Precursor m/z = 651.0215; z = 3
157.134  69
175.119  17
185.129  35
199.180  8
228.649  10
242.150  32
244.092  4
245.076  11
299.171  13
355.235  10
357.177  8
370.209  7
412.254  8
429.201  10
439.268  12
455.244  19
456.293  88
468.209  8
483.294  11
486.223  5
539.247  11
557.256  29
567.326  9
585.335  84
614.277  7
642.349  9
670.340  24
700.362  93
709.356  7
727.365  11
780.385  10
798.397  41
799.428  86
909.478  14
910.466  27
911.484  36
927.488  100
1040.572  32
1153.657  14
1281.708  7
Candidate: ALEDAGIQIIQVDEPALR
Match confidence: 98%
Mods: none
Calculated monoisotopic mass: 1950.0422 Da
Intensity explained: 96%
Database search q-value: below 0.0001
Source protein: 5-methyltetrahydropteroyltriglutamate--homocysteine methyltransferase (metE, P80877)
Protein positions: 591-608
Species: Bacillus subtilis
Neutral mass: 1950.043 Da
Residues the ladder does not order: A1-L2, E3-D4, A5-G6, P15-L17
Identified fragments: {"175.119": "y1", "456.293": "y4", "228.649": "y4++", "585.335": "y5", "700.362": "y6", "799.428": "y7", "927.488": "y8", "1040.572": "y9", "1153.657": "y10", "1281.708": "y11", "185.129": "b2", "429.201": "b4", "557.256": "b6", "670.340": "b7", "798.397": "b8", "911.484": "b9", "439.268": "y4-NH3", "567.326": "y5-H2O", "909.478": "y8-H2O", "910.466": "y8-NH3", "455.244": "y8-H2O++", "539.247": "b6-H2O", "780.385": "b8-H2O", "157.134": "a2", "642.349": "a7", "242.150": "internal IQ", "244.092": "internal DAG", "245.076": "internal ED", "299.171": "internal GIQ", "355.235": "internal IQI", "357.177": "internal DAGI", "370.209": "internal AGIQ", "412.254": "internal GIQI", "483.294": "internal QIIQ"}

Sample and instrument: Organisms in this study: Escherichia coli and Bacillus subtilis subsp. subtilis 6051-HGW. Conditions of this sample: strain: ATCC 6051; material: cells; medium: Bacillus minimal medium with glucose; treatment: glucose-2-13C labeling; dose: 0% 13C2 glucose (natural abundance). Digestion protease: trypsin. Run on Q Exactive Plus, fragmented with HCD.